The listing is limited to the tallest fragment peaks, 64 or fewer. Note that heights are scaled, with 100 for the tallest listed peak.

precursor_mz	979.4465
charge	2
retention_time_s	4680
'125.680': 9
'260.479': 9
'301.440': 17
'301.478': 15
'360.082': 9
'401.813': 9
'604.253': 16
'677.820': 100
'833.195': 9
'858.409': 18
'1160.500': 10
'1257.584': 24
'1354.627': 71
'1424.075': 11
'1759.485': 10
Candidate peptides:
#1 LGGSSSDPPSSQSFSSFQR 60%
Ion assignments:
  677.820 y12^2
  1354.627 y12
  1257.584 y11
  858.409 y7
  604.253 b7

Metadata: Sample origin: Sus scrofa domesticus. The proteins underwent trypsin digestion. The measurements used Q Exactive HF as the mass spectrometer and HCD for fragmentation.